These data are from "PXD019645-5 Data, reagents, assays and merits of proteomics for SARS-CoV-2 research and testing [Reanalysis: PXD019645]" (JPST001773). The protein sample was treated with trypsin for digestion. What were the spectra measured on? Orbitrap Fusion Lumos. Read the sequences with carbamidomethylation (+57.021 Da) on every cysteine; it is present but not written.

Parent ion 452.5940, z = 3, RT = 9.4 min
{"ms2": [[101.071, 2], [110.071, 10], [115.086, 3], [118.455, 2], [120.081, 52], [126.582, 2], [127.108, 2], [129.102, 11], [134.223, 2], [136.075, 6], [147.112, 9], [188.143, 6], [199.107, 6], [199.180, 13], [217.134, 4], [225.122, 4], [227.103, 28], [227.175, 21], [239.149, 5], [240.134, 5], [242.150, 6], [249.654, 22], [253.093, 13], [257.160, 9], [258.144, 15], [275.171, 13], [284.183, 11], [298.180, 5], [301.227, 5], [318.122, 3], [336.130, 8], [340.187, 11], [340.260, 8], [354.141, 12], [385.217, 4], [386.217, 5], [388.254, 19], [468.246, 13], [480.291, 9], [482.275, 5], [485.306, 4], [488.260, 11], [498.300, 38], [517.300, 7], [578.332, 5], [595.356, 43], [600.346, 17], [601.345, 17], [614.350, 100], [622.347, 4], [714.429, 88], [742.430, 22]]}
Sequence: LIRDPFPEIQK (prob. 99%)
Modified residues: none; Formula: C63H102N16O17; Monoisotopic mass: 1354.7609 Da; Mass error: -0.5 ppm; Explained intensity: 76%; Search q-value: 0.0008; Observed mass: 1354.760 Da; Residues whose order the peaks leave open: R3-D4
Peak assignments: 101.07 [imm Q] | 120.08 [imm F] | 129.10 [y1-H2O] | 147.11 [y1] | 199.11 [int. PE-CO] | 199.18 [a2] | 227.10 [int. PE] | 227.18 [b2] | 242.15 [int. IQ] | 249.65 [b4^2+] | 257.16 [y2-H2O] | 258.14 [y2-NH3] | 275.17 [y2] | 298.18 [b5^2+] | 340.19 [int. PEI] | 385.22 [int. IRD] | 388.25 [y3] | 468.25 [int. PEIQ] | 480.29 [b4-H2O] | 498.30 [b4] | 517.30 [y4] | 578.33 [b5-NH3] | 595.36 [b5] | 614.35 [y5] | 714.43 [a6] | 742.43 [b6]